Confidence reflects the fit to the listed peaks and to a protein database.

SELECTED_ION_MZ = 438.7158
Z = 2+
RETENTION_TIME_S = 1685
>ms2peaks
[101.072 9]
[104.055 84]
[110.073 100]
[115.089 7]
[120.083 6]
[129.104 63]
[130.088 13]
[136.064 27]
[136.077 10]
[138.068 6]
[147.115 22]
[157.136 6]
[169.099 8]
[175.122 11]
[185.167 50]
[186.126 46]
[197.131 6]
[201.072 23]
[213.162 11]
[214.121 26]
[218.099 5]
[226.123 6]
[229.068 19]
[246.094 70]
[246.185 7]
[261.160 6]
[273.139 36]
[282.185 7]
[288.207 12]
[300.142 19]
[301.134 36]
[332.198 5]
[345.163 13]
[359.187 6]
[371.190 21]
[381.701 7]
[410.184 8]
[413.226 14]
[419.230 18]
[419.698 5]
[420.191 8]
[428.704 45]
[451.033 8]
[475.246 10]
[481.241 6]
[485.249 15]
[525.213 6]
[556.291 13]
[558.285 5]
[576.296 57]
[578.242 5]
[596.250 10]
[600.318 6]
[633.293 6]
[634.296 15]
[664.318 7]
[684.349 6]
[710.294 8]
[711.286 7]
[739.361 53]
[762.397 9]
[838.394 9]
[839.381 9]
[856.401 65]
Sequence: HYTGWGR, 0.99
Modified residues: none
Precursor error: +15.1 ppm
Matched intensity: 27%
Backbone bonds with an ion: 4 of 6
Peak assignments:
- y1, 175.12
- y4, 475.25
- y5, 576.30
- y6, 739.36
- b2, 301.13
- y5-H2O, 558.29
- a2, 273.14
- TGW internal, 345.16
- immonium H, 110.07
- immonium Y, 136.08

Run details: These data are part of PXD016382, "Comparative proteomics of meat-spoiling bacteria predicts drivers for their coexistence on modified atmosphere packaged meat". Conditions of this sample: material: bacterial cells; medium: meat simulation medium; time: exponential growth phase. Protein digestion was performed with trypsin. The fragmentation method was HCD, and the measurements were made on Q Exactive HF-X.